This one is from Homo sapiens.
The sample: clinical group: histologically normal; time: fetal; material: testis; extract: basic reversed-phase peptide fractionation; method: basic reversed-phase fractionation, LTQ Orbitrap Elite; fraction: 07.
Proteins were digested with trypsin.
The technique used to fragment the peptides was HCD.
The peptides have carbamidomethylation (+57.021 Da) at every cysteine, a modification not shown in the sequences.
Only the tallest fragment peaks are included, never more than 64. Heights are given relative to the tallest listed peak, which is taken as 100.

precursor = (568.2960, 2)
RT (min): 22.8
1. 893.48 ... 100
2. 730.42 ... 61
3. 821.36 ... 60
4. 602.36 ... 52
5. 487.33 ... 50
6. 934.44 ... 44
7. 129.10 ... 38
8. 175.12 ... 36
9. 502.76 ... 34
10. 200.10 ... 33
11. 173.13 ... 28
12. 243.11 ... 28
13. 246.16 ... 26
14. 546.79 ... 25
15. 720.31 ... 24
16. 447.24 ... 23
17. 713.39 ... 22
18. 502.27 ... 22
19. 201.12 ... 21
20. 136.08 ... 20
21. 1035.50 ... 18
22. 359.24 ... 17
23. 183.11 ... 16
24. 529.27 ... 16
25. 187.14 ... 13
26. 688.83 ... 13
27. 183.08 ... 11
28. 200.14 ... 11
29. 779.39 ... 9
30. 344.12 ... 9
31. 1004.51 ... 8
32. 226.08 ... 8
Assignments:
175.12: y1 +R
246.16: y2 +A
359.24: y3 +L
487.33: y4 +K
602.36: y5 +D
730.42: y6 +Q
893.48: y7 +Y
447.24: y7^2
243.11: b2 +(+43.01)-AQ
713.39: y6-NH3
1004.51: y8-NH3
502.27: y8-H2O^2
502.76: y8-NH3^2
226.08: b2-NH3
136.08: imm. Y
Best match: (+43.01)-AQYQDKLAR
How sure: near certain, 99%
Calculated mass: 1134.5782 Da
Error: -0.6 ppm